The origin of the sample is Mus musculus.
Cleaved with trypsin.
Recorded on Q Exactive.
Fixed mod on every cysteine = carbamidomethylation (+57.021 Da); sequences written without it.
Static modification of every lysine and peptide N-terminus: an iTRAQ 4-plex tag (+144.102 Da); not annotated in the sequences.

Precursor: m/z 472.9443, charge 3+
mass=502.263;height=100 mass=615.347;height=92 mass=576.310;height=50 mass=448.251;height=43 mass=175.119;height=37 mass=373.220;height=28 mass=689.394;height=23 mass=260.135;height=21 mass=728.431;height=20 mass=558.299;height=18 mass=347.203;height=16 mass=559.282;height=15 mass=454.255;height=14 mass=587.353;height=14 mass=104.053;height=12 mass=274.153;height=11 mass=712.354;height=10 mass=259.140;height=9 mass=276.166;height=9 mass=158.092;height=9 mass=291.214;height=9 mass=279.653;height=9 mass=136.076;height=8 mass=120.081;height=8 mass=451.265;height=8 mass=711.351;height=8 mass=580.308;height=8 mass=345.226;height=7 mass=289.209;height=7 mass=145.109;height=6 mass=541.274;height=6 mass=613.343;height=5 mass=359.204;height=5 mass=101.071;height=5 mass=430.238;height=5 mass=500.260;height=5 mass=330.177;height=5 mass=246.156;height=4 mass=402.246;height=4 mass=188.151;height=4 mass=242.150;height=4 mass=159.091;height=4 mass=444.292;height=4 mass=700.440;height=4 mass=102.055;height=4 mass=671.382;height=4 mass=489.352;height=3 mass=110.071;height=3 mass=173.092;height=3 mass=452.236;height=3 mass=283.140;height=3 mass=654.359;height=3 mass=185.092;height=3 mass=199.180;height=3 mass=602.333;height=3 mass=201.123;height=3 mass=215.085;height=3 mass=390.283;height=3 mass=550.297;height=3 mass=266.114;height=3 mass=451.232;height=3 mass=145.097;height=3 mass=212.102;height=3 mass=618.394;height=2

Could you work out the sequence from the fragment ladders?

The precursor at m/z 472.9443 with charge 3+ has a neutral mass of 1415.811 Da.

The y series goes from the C-terminus, and its starting value is water plus a proton (19.018):
y1 175.119: +156.101 = R
y2 276.166: +101.047 = T
y3 347.203: +71.037 = A
y4 448.251: +101.048 = T
y5 576.310: +128.059 = Q
y6 689.394: +113.084 = L/I
Beyond the last y ion, up to the whole peptide (MH+): 727.42 = a stretch that the mass alone does not identify

b series, reading in from the N-terminus, initial value a proton (1.007):
b1 260.135: +259.128 = D with the terminal +144.10
b2 373.220: +113.085 = L/I
b3 502.263: +129.043 = E
b4 615.347: +113.084 = L/I
b5 728.431: +113.084 = L/I

Matched peptide: DLELLIQTATR. Calculated mass: 1415.811 Da. The masses do not tell L from I, so that choice is not read from the ladders.

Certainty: almost certain
Labelled peaks:
y1: 175.119
y2: 276.166
y3: 347.203
y4: 448.251
y5: 576.310
y6: 689.394
b1: 260.135
b2: 373.220
b3: 502.263
b4: 615.347
b5: 728.431
y1-NH3: 158.092
y2-NH3: 259.140
y3-NH3: 330.177
y4-H2O: 430.238
y5-H2O: 558.299
y5-NH3: 559.282
y5-H2O²⁺: 279.653
y6-H2O: 671.382
a2: 345.226
a4: 587.353
a5: 700.440
int. TA-CO: 145.097
int. TA: 173.092
int. IQ: 242.150
Q immonium: 101.071
E immonium: 102.055
cleaved tag: 145.109